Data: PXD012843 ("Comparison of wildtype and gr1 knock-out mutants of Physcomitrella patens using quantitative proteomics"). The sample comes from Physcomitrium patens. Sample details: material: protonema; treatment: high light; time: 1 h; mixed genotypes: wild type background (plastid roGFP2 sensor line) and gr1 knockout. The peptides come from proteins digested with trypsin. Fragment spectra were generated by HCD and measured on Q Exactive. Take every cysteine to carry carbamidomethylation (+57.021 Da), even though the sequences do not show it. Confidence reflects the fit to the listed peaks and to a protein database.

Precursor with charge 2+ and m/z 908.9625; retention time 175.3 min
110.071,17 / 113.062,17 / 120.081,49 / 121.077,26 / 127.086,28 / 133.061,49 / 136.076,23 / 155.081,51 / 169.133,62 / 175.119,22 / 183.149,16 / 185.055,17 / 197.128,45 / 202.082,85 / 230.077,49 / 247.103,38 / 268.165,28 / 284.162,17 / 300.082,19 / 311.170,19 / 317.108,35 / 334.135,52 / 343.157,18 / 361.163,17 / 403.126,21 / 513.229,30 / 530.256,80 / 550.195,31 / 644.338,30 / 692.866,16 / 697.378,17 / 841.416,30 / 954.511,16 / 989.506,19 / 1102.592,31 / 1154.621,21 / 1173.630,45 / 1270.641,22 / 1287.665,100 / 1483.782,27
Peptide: GPLENLLDHLANPVSNN (high)
Error: -0.6 ppm
Explained intensity: 73%
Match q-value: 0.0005
Source protein: Chlorophyll a-b binding protein, chloroplastic (LOC112296073, A0A2K1IZ77)
Species: Physcomitrium patens
Peptide ends: one end was not made by the enzyme
Residues the ladder does not order: G1-P2, E4-H9
Assigned peaks: 133.061: y1, 247.103: y2, 334.135: y3, 530.256: y5, 155.081: b2, 268.165: b3, 989.506: b9, 1102.592: b10, 1173.630: b11, 1287.665: b12, 644.338: b12²⁺, 692.866: b13²⁺, 1483.782: b14, 230.077: y2-NH3, 317.108: y3-NH3, 513.229: y5-NH3, 1270.641: b12-NH3, 127.086: a2, 169.133: internal-PV-CO, 197.128: internal-PV, 202.082: internal-SN, 284.162: internal-PVS, 311.170: internal-NPV, 110.071: H immonium